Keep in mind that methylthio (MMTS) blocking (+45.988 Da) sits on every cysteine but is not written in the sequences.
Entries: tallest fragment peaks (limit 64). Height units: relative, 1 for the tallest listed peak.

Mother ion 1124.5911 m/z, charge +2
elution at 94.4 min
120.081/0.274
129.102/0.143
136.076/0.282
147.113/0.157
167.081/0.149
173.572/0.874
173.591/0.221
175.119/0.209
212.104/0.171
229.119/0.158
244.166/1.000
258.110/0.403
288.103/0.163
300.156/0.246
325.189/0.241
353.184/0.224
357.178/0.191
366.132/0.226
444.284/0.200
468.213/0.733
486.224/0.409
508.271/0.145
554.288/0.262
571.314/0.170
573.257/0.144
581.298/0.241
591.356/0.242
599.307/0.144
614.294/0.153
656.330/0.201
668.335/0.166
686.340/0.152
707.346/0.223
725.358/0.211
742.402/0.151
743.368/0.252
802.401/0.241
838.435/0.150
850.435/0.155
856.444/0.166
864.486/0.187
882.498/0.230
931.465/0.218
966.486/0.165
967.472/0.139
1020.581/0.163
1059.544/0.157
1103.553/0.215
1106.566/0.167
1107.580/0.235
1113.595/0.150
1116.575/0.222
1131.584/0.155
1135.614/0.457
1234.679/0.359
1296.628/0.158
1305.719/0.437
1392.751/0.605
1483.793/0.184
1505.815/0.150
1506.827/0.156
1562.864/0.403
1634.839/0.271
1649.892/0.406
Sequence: EGALDLSGLSAVDTSQLFSIPK (99%)
Modified residues: none; Molecular formula: C99H162N24O35; Monoisotopic mass: 2247.1634 Da; Intensity explained: 57%; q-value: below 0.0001; From protein: Phosphoenolpyruvate carboxykinase [GTP], mitochondrial (Pck2, Q8BH04); Position in protein: 579-600; Organism: Mus musculus; Residues whose order the peaks leave open: E1-A3, L4-D5, T14-L17, S19-I20
Identified fragments: 120.081 immonium F, 129.102 y1-H2O, 147.113 y1, 229.119 internal LD, 244.166 y2, 258.110 b3, 300.156 internal ALD, 353.184 b4-H2O, 357.178 internal GALD, 444.284 y4, 468.213 b5-H2O, 486.224 b5, 571.314 a6, 581.298 b6-H2O, 591.356 y5, 599.307 b6, 668.335 b7-H2O, 686.340 b7, 725.358 b8-H2O, 743.368 b8, 838.435 b9-H2O, 856.444 b9, 1020.581 y9, 1113.595 b12, 1135.614 y10, 1234.679 y11, 1305.719 y12, 1392.751 y13, 1505.815 y14, 1506.827 y14 M+1, 1562.864 y15, 1649.892 y16

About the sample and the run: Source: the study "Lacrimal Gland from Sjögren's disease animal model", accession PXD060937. Species of origin: Mus musculus. Sample conditions: material: lacrimal gland; strain: NOR/LtJ (NOD-derived); health: Sjögren's disease model (dry eye); time: 38 weeks of age; extract: urea lysate, S-Trap tryptic digest. Proteins were subjected to digestion with trypsin. Acquired on Orbitrap Fusion ETD with HCD.